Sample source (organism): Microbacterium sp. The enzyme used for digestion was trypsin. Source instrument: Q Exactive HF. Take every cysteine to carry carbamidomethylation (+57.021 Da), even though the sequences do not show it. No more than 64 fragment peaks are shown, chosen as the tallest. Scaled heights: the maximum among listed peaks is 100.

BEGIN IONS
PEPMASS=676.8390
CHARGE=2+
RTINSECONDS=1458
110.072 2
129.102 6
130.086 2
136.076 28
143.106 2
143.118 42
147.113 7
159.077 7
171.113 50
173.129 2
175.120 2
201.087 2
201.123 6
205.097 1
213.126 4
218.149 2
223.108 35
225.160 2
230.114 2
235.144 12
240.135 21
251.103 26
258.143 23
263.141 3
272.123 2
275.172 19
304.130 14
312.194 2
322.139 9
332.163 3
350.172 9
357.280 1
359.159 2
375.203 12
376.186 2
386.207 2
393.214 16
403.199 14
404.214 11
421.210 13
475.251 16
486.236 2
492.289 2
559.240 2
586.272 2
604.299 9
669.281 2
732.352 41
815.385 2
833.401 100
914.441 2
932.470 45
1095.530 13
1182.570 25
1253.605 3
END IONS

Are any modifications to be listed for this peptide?
No, none.

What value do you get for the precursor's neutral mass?
The expression (m/z − 1.00728) × 2 evaluates to 1351.663 Da.

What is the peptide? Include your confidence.
VASYVTGAEAEGAK
Assignment confidence: near certain

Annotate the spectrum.
  147.113 y1
  218.149 y2
  275.172 y3
  404.214 y4
  475.251 y5
  604.299 y6
  732.352 y8
  833.401 y9
  932.470 y10
  1095.530 y11
  1182.570 y12
  1253.605 y13
  171.113 b2
  258.143 b3
  421.210 b4
  129.102 y1-18
  130.086 y1-17
  201.123 y2-17
  386.207 y4-18
  815.385 y9-18
  240.135 b3-18
  403.199 b4-18
  143.118 a2
  393.214 a4
  159.077 internal-AS
  201.087 internal-AE
  223.108 internal-SY-28
  230.114 internal-TGA
  235.144 internal-YV-28
  251.103 internal-SY
  263.141 internal-YV
  272.123 internal-AEA
  304.130 internal-ASY-18
  322.139 internal-ASY
  332.163 internal-SYV-18
  350.172 internal-SYV
  359.159 internal-TGAE
  136.076 immonium Y